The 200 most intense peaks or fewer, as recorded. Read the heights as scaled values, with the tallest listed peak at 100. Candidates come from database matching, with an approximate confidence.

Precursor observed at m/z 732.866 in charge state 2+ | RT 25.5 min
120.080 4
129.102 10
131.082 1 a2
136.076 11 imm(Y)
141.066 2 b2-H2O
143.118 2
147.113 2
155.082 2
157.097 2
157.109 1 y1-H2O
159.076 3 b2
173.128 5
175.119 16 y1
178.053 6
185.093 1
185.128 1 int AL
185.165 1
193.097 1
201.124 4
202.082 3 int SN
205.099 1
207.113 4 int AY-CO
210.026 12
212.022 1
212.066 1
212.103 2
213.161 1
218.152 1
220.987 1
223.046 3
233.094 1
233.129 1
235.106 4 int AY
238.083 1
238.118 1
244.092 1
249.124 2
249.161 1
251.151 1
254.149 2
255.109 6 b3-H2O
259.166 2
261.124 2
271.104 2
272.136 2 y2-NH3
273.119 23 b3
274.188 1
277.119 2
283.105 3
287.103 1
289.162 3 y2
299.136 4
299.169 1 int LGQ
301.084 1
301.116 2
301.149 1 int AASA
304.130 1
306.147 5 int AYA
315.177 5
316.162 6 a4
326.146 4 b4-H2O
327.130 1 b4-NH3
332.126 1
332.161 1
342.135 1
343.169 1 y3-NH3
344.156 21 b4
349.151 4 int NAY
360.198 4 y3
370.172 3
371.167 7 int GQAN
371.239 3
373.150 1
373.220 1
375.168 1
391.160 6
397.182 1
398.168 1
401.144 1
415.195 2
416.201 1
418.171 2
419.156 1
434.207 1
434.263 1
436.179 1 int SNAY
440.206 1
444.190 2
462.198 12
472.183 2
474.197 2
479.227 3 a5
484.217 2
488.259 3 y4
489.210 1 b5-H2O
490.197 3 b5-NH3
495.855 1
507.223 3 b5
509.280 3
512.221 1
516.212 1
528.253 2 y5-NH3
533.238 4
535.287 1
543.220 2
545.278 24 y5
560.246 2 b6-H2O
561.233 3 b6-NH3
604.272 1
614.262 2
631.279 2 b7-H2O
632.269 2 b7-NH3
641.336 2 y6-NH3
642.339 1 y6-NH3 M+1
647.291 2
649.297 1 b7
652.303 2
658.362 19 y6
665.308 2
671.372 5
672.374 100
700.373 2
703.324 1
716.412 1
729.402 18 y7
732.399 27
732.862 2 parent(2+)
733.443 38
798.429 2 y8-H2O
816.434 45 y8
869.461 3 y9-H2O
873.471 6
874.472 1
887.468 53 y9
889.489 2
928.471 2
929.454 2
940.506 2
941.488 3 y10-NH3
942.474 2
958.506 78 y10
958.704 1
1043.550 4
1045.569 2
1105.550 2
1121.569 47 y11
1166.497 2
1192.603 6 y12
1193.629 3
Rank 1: ASNAYAASALGQANR (prob. 99%)
Formula: C60H97N21O22; Intensity explained: 55%; Cleavages seen: 13 of 14; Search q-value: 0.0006; Source protein: Curli production assembly/transport component CsgG (MELA_01068, A0A564ZHC2); Location: 161-175; Species: Candidatus Methylomirabilis; Measured neutral mass: 1463.717 Da

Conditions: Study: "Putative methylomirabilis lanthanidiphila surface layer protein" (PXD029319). Organism(s): Candidatus Methylomirabilis lanthanidiphila. The sample: material: enriched S-layer patches from bioreactor enrichment culture; medium: nitrite mineral medium with methane; extract: S-layer enrichment (SDS boiling, ultracentrifugation). Protease for the digest: trypsin. Measured on Q Exactive.